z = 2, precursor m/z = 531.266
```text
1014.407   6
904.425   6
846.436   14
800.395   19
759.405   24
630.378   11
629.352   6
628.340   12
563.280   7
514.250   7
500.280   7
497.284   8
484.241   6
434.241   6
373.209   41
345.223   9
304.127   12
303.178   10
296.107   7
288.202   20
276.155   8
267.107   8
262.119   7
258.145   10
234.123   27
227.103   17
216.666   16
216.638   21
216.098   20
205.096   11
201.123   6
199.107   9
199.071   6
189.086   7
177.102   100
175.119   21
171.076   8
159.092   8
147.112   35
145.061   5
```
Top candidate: TNSPVETWK
Est. probability: 99%
Runners-up: -
Mods: none
Explained intensity: 21%
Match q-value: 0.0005
From protein: Endosome-lysosome associated apoptosis and autophagy regulator 1 (ELAPOR1, A0AAA9SZ40)
Order not shown by the fragments: T1-N2, P4-V5, T7-W8
Annotation:
```text
1014.407   6 n/a
904.425   6 n/a
846.436   14 y7
800.395   19 n/a
759.405   24 y6
630.378   11 n/a
629.352   6 n/a
628.340   12 n/a
563.280   7 y4
514.250   7 n/a
500.280   7 n/a
497.284   8 n/a
484.241   6 n/a
434.241   6 y3
373.209   41 n/a
345.223   9 n/a
304.127   12 n/a
303.178   10 n/a
296.107   7 n/a
288.202   20 n/a
276.155   8 n/a
267.107   8 n/a
262.119   7 n/a
258.145   10 n/a
234.123   27 n/a
227.103   17 n/a
216.666   16 n/a
216.638   21 n/a
216.098   20 b2
205.096   11 n/a
201.123   6 n/a
199.107   9 n/a
199.071   6 b2-NH3
189.086   7 n/a
177.102   100 n/a
175.119   21 n/a
171.076   8 n/a
159.092   8 immonium W
147.112   35 y1
145.061   5 n/a
```

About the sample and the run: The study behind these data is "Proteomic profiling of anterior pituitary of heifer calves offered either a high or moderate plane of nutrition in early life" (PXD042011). Material from Bos taurus was analysed. Conditions of this sample: material: anterior pituitary; time: 21 weeks of age. Protein cleavage by trypsin. Mass spectrometer Q Exactive HF, fragmentation HCD.